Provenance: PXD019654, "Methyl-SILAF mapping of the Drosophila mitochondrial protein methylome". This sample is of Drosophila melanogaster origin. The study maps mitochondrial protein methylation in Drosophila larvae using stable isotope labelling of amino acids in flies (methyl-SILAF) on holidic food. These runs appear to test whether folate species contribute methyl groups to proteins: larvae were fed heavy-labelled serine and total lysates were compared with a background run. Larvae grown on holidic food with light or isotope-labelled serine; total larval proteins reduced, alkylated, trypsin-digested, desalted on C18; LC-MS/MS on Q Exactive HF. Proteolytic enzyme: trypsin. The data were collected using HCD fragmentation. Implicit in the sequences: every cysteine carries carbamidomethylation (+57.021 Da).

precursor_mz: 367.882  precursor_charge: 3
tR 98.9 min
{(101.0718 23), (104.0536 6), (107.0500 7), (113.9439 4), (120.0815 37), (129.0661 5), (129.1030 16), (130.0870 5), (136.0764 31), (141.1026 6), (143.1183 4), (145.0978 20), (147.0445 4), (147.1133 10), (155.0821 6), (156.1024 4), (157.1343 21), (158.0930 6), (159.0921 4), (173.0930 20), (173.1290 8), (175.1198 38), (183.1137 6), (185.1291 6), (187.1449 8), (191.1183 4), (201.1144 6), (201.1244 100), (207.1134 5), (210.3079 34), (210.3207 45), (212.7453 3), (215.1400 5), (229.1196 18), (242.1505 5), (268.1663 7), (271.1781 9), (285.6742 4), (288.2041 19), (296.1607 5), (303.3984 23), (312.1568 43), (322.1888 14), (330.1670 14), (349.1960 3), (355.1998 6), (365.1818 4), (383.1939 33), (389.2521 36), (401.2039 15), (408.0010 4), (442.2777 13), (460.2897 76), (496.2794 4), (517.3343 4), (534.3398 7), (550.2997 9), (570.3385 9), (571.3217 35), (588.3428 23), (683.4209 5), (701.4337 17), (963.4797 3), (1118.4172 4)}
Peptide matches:
1. DLTALQATIR - confident
Modifications: none
Chemical formula: C47H84N14O16
Theoretical neutral mass: 1100.6190 Da
Intensity explained: 64%
Bond coverage: 8 of 9
Protein's organism: Drosophila melanogaster
Observed mass: 1100.624 Da
Residues the ladder does not order: D1-L2
Fragment matches:
- 101.0718: Imm-Q
- 145.0978: internal TA-28
- 155.0821: internal TA-18
- 157.1343: internal AL-28
- 158.0930: y1-17
- 173.0930: internal TA
- 175.1198: y1
- 185.1291: internal AL
- 187.1449: internal LT-28
- 201.1244: a2
- 215.1400: internal LT
- 229.1196: b2
- 242.1505: internal LQ
- 271.1781: y2-17
- 285.6742: y5-18(2+)
- 288.2041: y2
- 312.1568: b3-18
- 330.1670: b3
- 383.1939: b4-18
- 389.2521: y3
- 401.2039: b4
- 442.2777: y4-18
- 460.2897: y4
- 496.2794: b5-18
- 570.3385: y5-18
- 571.3217: y5-17
- 588.3428: y5
- 683.4209: y6-18
- 701.4337: y6